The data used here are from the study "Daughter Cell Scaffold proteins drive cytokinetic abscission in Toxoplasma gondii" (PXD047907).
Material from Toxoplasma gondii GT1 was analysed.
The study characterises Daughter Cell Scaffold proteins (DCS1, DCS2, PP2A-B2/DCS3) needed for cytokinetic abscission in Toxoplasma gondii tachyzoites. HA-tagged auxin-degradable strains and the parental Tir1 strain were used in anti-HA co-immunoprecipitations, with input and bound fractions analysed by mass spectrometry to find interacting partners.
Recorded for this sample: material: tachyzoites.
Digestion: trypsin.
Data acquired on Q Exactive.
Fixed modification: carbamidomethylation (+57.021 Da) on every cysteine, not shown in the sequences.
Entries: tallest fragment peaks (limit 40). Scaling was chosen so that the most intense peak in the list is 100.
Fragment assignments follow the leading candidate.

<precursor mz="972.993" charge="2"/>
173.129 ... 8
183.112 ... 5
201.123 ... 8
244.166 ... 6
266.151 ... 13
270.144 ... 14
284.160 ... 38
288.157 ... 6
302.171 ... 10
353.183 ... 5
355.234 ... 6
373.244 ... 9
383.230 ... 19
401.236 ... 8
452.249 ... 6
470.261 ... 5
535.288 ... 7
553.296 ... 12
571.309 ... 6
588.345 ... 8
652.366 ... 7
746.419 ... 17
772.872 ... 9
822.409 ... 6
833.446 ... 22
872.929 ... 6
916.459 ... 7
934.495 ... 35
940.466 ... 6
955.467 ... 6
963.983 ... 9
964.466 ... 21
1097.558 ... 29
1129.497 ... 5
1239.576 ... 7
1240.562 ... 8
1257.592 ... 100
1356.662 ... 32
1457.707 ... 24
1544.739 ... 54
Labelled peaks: 244.166 is y2, 588.345 is y5, 746.419 is y7, 833.446 is y8, 934.495 is y9, 1097.558 is y10, 1257.592 is y11, 1356.662 is y12, 1457.707 is y13, 1544.739 is y14, 772.872 is y14(2+), 822.409 is y15(2+), 872.929 is y16(2+), 201.123 is b2, 302.171 is b3, 401.236 is b4, 1239.576 is y11-18, 1240.562 is y11-17, 183.112 is b2-18, 284.160 is b3-18, 383.230 is b4-18, 470.261 is b5-18, 571.309 is b6-18, 173.129 is a2, 373.244 is a4, 963.983 is precursor-18(2+), 964.466 is precursor-17(2+), 270.144 is internal STV-18, 288.157 is internal STV
Likeliest peptide: LSTVSTVCYTSGTTSRPK [secure, 99%]
Mods: only the fixed ones | Formula: C81H137N23O30S | Cleavages seen: 12 of 17 | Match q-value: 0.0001 | Neutral mass: 1943.971 Da | Order taken from the database: L1-S2, G12-T13, T14-R16, P17-K18